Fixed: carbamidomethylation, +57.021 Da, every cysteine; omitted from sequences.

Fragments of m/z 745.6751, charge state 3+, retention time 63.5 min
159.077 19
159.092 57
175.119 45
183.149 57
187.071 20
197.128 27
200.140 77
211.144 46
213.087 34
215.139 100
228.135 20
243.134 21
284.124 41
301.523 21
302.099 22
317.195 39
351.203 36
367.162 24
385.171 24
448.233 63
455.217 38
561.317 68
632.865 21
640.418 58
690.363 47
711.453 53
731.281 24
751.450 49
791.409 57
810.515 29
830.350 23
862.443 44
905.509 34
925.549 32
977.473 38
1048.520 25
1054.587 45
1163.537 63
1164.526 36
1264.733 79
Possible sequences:
#1 EIPDATCWVDADATELMAAR, almost certain
Formula: C94H147N25O34S2 | Precursor mass error: +2.3 ppm | Matched intensity: 60% | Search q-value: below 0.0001 | Species: Streptomyces peucetius | Order taken from the database: E1-I2, P3-D4, A5-V9
Peak assignments:
ion	m/z
internal-DA-CO	159.077
imm W	159.092
y1	175.119
internal-IP-CO	183.149
internal-DA	187.071
internal-IP	211.144
internal-PD	213.087
a2	215.139
b2	243.134
internal-PDA	284.124
internal-DAD	302.099
y3	317.195
internal-PDAT	385.171
y4	448.233
b4	455.217
y5	561.317
y6	690.363
internal-PDATCW	731.281
y7	791.409
y8	862.443
y9	977.473
y10	1048.520
y11	1163.537

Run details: Sample: Streptomyces peucetius subsp. caesius. The protease here was trypsin. For these measurements the instrument was Q Exactive HF and fragmentation was done by HCD.